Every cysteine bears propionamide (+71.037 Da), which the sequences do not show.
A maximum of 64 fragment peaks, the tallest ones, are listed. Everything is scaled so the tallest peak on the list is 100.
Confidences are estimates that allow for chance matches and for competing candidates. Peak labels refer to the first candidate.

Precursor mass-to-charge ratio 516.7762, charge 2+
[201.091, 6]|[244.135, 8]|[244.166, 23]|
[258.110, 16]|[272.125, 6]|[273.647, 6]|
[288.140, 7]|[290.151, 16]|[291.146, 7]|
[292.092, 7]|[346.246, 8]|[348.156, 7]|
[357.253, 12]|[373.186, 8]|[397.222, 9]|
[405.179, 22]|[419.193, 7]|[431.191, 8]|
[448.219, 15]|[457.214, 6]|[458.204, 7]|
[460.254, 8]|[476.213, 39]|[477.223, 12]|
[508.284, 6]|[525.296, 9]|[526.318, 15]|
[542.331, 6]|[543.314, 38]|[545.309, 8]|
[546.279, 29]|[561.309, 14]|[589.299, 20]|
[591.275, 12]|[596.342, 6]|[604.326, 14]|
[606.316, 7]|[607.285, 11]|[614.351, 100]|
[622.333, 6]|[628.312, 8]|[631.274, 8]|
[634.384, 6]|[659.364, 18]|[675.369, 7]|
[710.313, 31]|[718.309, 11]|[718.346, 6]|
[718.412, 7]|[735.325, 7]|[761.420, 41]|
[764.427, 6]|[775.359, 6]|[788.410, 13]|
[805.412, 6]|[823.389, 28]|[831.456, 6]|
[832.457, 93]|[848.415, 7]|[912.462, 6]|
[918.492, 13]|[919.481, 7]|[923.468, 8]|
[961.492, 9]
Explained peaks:
y2	244.166
y3	357.253
y5	543.314
y6	614.351
y7	761.420
y8	832.457
y9	961.492
b3	272.125
b4	419.193
y6-H2O	596.342
int. AGE	258.110
int. AFA	290.151
int. EAF	348.156
int. FAGE	405.179
Ranked matches:
#1 AEAFAGEIPK - 99%
Molecular formula: C47H73N11O15
Monoisotopic mass: 1031.5288 Da
Explained intensity: 43%
Bonds covered: 7 of 9
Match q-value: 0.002
Measured neutral mass: 1031.538 Da

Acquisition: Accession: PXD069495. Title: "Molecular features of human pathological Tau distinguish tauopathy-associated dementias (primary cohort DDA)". The sample originates from Homo sapiens. Sample conditions: material: cerebral cortex; clinical group: Alzheimer disease; extract: sarkosyl-insoluble fraction. Proteolytic enzyme: trypsin. Measured on timsTOF Pro.